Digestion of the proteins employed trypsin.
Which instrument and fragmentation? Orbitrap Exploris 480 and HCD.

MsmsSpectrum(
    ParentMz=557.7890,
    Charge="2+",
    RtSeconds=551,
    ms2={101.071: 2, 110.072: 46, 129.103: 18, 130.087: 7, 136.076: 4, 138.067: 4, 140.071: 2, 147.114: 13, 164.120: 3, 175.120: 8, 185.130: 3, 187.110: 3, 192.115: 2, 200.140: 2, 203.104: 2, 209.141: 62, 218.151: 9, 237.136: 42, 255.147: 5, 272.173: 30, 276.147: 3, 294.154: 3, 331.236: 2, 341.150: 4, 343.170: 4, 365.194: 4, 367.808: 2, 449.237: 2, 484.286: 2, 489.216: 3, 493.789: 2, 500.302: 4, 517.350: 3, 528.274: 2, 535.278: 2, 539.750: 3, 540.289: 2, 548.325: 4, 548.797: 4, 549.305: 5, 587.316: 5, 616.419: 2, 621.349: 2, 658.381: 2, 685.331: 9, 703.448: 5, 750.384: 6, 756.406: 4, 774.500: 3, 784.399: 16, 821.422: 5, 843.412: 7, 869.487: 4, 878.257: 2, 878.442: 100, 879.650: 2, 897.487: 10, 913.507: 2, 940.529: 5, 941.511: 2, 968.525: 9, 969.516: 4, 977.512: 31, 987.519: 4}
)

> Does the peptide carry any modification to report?
The answer is no.

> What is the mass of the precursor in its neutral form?
First m/z − 1.00728, then × 2: 1113.563 Da.

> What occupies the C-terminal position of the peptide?
Residue: arginine (R).

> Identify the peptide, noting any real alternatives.
1. HVGAYSVEPR (prob. 99%)

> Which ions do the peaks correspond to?
175.120 is y1+ | 272.173 is y2+ | 587.316 is y5+ | 750.384 is y6+ | 821.422 is y7+ | 878.442 is y8+ | 977.512 is y9+ | 237.136 is b2+ | 294.154 is b3+ | 365.194 is b4+ | 843.412 is b8+ | 255.147 is y2-NH3+ | 276.147 is b3-H2O+ | 209.141 is a2+ | 187.110 is int SV | 110.072 is H immonium | 136.076 is Y immonium
Probably mixed in: DVERGQVLAK, charge 2, m/z 557.82; its peaks: 147.114 is y1+ | 218.151 is y2+ | 331.236 is y3+ | 685.331 is b6+ | 784.399 is b7+ | 897.487 is b8+ | 968.525 is b9+